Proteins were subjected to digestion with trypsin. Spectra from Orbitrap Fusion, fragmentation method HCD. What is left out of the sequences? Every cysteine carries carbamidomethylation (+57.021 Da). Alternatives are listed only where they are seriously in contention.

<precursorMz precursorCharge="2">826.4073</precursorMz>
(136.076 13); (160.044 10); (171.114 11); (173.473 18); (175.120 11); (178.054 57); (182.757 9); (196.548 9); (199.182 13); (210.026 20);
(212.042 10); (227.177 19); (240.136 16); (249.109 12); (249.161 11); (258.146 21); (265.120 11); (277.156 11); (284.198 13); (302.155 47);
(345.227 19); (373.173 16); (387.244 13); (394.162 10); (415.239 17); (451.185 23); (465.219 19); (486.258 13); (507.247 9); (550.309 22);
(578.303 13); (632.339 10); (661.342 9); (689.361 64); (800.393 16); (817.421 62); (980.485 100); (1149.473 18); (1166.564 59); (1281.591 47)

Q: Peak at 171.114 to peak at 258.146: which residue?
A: The residue matching the gap of 87.032 is serine (S), residue mass 87.032.

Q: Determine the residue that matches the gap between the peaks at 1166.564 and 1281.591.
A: Peak-to-peak difference 115.027; matches aspartate (D), residue mass 115.027.

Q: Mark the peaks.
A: 136.076 (imm Y), 171.114 (b2), 175.120 (y1), 240.136 (b3-H2O), 258.146 (b3), 345.227 (y3), 373.173 (internal-GSLD), 486.258 (b5), 632.339 (y6), 689.361 (y7), 800.393 (y8-NH3), 817.421 (y8), 980.485 (y9), 1166.564 (y10), 1281.591 (y11)

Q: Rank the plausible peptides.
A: IGSLDWYQGTADAVR (99%)

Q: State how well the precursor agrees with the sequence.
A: m/z calculated: 826.4074. Resulting error: -0.1 ppm.